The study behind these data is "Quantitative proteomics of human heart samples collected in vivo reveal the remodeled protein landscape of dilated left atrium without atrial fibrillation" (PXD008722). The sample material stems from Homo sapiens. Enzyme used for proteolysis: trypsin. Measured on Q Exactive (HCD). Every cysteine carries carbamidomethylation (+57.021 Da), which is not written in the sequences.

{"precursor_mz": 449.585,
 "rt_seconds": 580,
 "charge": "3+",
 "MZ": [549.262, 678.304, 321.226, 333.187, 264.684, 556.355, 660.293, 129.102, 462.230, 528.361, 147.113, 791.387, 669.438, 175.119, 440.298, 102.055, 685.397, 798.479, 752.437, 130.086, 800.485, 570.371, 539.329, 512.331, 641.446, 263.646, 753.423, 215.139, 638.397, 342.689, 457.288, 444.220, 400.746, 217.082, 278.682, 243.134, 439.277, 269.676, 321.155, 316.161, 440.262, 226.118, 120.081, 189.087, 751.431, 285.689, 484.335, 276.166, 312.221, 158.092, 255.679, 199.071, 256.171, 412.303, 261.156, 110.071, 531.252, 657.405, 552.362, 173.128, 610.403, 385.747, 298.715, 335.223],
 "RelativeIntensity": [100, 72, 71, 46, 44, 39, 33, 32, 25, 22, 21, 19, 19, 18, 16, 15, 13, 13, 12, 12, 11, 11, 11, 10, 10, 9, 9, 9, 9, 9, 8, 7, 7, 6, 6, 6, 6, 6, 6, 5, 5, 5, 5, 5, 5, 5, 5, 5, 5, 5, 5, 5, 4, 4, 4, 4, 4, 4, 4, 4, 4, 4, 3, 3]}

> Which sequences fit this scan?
{"KRATVLESEGTR": 0.99}

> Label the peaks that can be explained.
175.119 is y1 +R | 276.166 is y2 +T | 333.187 is y3 +G | 462.230 is y4 +E | 549.262 is y5 +S | 678.304 is y6 +E | 791.387 is y7 +L | 457.288 is b4 | 556.355 is b5 +V | 278.682 is b5(2+) | 669.438 is b6 +L | 335.223 is b6(2+) | 798.479 is b7 +E | 158.092 is y1-17 | 316.161 is y3-17 | 444.220 is y4-18 | 531.252 is y5-18 | 660.293 is y6-18 | 439.277 is b4-18 | 440.262 is b4-17 | 539.329 is b5-17 | 269.676 is b5-18(2+) | 528.361 is a5 | 641.446 is a6 | 189.087 is ES-28 internal | 199.071 is ES-18 internal | 215.139 is LE-28 internal | 217.082 is ES internal | 243.134 is LE internal | 102.055 is imm E

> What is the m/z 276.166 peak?
m/z 276.166 is y2: the last 2 residues (TR), charge 1+.